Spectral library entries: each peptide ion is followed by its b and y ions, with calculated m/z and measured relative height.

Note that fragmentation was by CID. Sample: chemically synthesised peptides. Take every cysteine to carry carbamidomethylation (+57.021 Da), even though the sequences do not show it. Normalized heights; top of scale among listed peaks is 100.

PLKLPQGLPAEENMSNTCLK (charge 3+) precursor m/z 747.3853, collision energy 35
697.308 (100) y12++
847.540 (50) b8
722.350 (33) y6
894.916 (15) y16++
637.361 (14) b12++
967.434 (14) y8
1015.630 (13) b10
853.391 (11) y7
1096.476 (11) y9
1393.609 (11) y12
694.383 (9) b13++
951.458 (8) y17++
424.274 (7) b8++
452.323 (6) b4
635.318 (6) y5
1047.522 (6) b19++
1225.519 (6) y10
521.275 (5) y4
572.840 (5) b11++
677.434 (5) b6
367.732 (4) b7++
734.456 (4) b7
860.440 (4) b16++
339.239 (3) b3
420.228 (3) y3
427.199 (3) y7++
508.319 (3) b10++
1296.556 (3) y11
759.903 (2) b14++
803.419 (2) b15++
1144.672 (2) b11
1273.715 (2) b12
782.361 (1) y14++
910.964 (1) b17++

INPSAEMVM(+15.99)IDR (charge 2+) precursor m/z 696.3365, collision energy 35
582.773 (100) y10++
1164.539 (18) y10
550.265 (5) y4
909.417 (5) y7
639.794 (4) y11++
649.334 (4) y5
780.374 (4) y6
842.408 (3) b8
228.134 (2) b2
612.299 (2) b6
743.339 (2) b7
980.454 (2) y8
989.443 (2) b9
290.146 (1) y2
403.230 (1) y3
1217.554 (1) b11

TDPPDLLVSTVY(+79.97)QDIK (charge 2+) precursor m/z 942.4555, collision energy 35
834.418 (100) y14++
1033.460 (14) y8
851.451 (12) b8
1132.529 (8) y9
746.312 (6) y5
752.383 (6) b7
1245.613 (5) y10
639.298 (3) b6
845.380 (3) y6
1138.599 (3) b11
1358.697 (3) y11
785.892 (2) y13++
503.282 (1) y4
1039.531 (1) b10
1381.629 (1) b12
1570.776 (1) y13
1624.714 (1) b14

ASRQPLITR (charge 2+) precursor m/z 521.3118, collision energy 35
599.388 (100) y5
727.446 (44) y6
766.457 (36) b7
315.178 (33) b3
175.119 (23) y1
867.505 (23) b8
653.373 (22) b6
434.256 (20) b8++
443.236 (18) b4
276.167 (13) y2
389.251 (9) y3
442.277 (9) y7++
485.793 (6) y8++
502.335 (6) y4
327.190 (4) b6++
270.648 (3) b5++
383.732 (3) b7++
159.076 (2) b2
364.227 (2) y6++
540.289 (2) b5

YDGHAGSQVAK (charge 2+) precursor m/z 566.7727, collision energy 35
427.728 (100) y9++
660.367 (74) y7
589.330 (60) y6
544.215 (52) b5
473.178 (29) b4
986.433 (26) b10
399.217 (24) y8++
485.241 (22) y10++
445.277 (21) y4
915.396 (16) b9
218.150 (10) y2
854.448 (10) y9
532.309 (9) y5
688.269 (9) b7
493.720 (7) b10++
458.201 (5) b9++
601.237 (5) b6
797.426 (5) y8
816.327 (5) b8
279.098 (3) b2
317.218 (3) y3
408.667 (3) b8++
969.475 (3) y10
272.611 (2) b5++
336.119 (2) b3

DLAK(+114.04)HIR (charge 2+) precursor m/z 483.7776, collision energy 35
426.264 (100) y6++
369.722 (60) y5++
425.262 (35) y3
667.400 (23) y4
738.437 (21) y5
288.203 (13) y2
334.204 (13) y4++
229.118 (11) b2
792.436 (10) b6
175.119 (7) y1
679.352 (7) b5
300.155 (4) b3
542.293 (4) b4
396.722 (2) b6++

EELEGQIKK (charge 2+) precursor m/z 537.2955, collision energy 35
573.372 (100) y5
408.253 (62) y7++
815.499 (62) y7
702.414 (50) y6
472.774 (38) y8++
259.092 (25) b2
275.208 (12) y2
799.383 (12) b7

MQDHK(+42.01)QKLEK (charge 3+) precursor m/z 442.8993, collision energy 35
534.296 (100) y8++
598.325 (90) y9++
590.793 (81) b9++
476.782 (77) y7++
526.271 (21) b8++
260.106 (17) b2
517.334 (16) y4
408.253 (13) y6++
375.133 (11) b3
389.239 (9) y3
147.113 (8) y1
469.729 (6) b7++
512.192 (5) b4
645.393 (4) y5
810.356 (4) b6
815.499 (4) y6
276.155 (3) y2
341.652 (3) b5++
405.682 (3) b6++
682.298 (2) b5
195.123 (1) y3++
259.171 (1) y4++

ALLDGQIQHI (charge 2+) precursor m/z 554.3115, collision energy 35
462.251 (100) y8++
810.410 (66) y7
923.495 (52) y8
695.383 (45) y6
510.303 (42) y4
488.764 (39) b9++
413.239 (20) b4
185.128 (18) b2
397.219 (17) y3
518.793 (17) y9++
711.404 (15) b7
298.213 (14) b3
598.320 (14) b6
839.462 (14) b8
269.161 (13) y2
638.362 (8) y5
976.521 (6) b9
470.261 (5) b5
319.685 (3) y5++
405.709 (2) y7++